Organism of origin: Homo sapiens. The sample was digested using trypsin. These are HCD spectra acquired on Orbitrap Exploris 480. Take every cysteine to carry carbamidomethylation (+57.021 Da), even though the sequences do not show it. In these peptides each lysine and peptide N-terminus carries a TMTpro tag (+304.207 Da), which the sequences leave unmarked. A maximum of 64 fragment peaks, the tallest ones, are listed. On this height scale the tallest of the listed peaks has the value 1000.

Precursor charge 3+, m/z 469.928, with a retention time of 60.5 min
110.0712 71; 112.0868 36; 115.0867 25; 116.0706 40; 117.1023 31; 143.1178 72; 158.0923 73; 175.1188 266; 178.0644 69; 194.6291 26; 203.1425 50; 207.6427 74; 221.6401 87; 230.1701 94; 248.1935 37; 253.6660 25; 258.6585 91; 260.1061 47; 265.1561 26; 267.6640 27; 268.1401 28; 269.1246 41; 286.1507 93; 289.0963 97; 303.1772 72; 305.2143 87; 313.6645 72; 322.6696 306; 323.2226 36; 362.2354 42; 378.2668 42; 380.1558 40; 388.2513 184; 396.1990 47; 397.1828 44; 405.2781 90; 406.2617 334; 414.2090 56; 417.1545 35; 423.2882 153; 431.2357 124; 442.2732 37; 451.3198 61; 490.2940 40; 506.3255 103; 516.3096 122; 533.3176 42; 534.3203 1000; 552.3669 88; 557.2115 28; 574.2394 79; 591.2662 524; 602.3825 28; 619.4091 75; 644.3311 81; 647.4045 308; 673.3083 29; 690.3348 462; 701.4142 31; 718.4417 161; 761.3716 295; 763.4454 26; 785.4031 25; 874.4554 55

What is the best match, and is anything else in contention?
TQLAVCQQR
Estimated probability: 0.99
Not ruled out: none found

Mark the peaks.
| m/z | ion |
|---|---|
| 112.0868 | immonium R-NH3 |
| 158.0923 | y1-NH3 |
| 175.1188 | y1 |
| 260.1061 | int VC |
| 286.1507 | y2-NH3 |
| 289.0963 | int CQ |
| 303.1772 | y2 |
| 305.2143 | tag ion |
| 378.2668 | a1 |
| 406.2617 | b1 |
| 414.2090 | y3-NH3 |
| 417.1545 | int CQQ |
| 431.2357 | y3 |
| 506.3255 | a2 |
| 516.3096 | b2-H2O |
| 534.3203 | b2 |
| 574.2394 | y4-NH3 |
| 591.2662 | y4 |
| 619.4091 | a3 |
| 647.4045 | b3 |
| 673.3083 | y5-NH3 |
| 690.3348 | y5 |
| 701.4142 | b4-NH3 |
| 718.4417 | b4 |
| 761.3716 | y6 |
| 874.4554 | y7 |

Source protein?
Peptidyl-prolyl cis-trans isomerase FKBP4 (FKBP4, Q02790), residues 391 to 399.

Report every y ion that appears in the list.
y1, y2, y3, y4, y5, y6 and y7.